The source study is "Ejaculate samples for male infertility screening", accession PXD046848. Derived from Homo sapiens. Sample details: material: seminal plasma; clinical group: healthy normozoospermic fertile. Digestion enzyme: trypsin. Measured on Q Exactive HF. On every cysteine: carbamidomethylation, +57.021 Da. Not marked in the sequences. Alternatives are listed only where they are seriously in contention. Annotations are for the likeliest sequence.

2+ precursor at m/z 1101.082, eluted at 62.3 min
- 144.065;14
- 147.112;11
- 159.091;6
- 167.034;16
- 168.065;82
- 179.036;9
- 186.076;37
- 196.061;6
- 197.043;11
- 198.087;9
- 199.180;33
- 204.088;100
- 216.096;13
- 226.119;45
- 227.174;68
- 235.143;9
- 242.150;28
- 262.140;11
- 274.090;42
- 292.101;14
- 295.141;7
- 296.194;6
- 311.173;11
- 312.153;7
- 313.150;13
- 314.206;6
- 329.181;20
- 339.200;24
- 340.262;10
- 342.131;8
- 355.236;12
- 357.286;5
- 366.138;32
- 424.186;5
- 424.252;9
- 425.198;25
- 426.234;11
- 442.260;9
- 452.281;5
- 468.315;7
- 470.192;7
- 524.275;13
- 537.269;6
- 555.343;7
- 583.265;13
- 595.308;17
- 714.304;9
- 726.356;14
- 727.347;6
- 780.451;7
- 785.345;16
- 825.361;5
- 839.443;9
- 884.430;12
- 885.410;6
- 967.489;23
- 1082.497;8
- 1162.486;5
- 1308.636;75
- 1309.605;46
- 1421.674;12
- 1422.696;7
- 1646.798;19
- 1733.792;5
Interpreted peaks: y1 +K = 147.11, y2 +D = 262.14, y3 +Y = 425.20, y4 +V = 524.28, y5 +A = 595.31, y6 +M = 726.36, y7 +L = 839.44, y9 +GA = 967.49, y12 +PED = 1308.64, y13 +L = 1421.67, y15 +PQ = 1646.80, b2 +IL = 227.17, b3 +L = 340.26, b4 +Q = 468.32, b5 +S = 555.34, b7 +PQ = 780.45, a2 = 199.18, internal GAL = 242.15, internal QSP-H2O = 295.14, internal LQS-H2O = 311.17, internal QSP = 313.15, internal LQS = 329.18, internal PQL = 339.20, internal PED = 342.13, internal LQSP = 426.23
Best candidate: ILLQSPQLPEDGALMAVYDK - near certain
Chemical formula: C99H161N23O31S
Monoisotopic mass: 2200.1450 Da
Explained intensity: 42%
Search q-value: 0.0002
Protein: Mucin-6 (MUC6, Q6W4X9)
Residues: 422-441
Residues the ladder does not order: P6-Q7, P9-D11, G12-A13